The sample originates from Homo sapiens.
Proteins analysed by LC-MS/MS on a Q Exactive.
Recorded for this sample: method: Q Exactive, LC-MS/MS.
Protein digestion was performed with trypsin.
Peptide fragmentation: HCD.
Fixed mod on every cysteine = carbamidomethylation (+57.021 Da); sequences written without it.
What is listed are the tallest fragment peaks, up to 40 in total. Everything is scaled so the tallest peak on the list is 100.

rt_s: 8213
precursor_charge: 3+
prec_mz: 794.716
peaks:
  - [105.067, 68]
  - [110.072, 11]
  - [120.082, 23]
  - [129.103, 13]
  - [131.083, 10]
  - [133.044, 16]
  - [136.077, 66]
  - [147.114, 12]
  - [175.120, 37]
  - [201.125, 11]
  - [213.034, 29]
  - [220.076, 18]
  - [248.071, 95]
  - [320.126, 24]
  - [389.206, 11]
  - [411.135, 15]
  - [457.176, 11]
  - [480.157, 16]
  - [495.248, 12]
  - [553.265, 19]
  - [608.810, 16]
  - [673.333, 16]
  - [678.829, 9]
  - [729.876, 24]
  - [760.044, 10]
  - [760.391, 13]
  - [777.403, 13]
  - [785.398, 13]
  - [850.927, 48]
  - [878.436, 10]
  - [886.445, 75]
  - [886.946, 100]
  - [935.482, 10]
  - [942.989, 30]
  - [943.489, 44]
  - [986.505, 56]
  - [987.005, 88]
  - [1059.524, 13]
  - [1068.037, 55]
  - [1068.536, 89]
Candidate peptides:
- SCYSLANQLELNPDFSRPN[+0.9840]R (prob. 0.99)
Calculated mass: 2381.1070 Da
Matched intensity: 80%
Bonds covered: 11 of 19
Source protein: Glycogen debranching enzyme (AGL, P35573)
Protein's organism: Homo sapiens
Peaks accounted for: y1 at 175.120, y6 at 777.403, y6++ at 389.206, y8++ at 495.248, y10++ at 608.810, y11++ at 673.333, y12++ at 729.876, y14++ at 850.927, y15++ at 886.445, y16++ at 942.989, y17++ at 986.505, y18++ at 1068.037, b2 at 248.071, b3 at 411.135, y13-NH3++ at 785.398, y18-NH3++ at 1059.524, b4-H2O at 480.157, a2 at 220.076, SL internal at 201.125, imm. F at 120.082, imm. C(cam) at 133.044, imm. Y at 136.077, y15++ M+1 at 886.946, y16++ M+1 at 943.489, y17++ M+1 at 987.005, y18++ M+1 at 1068.536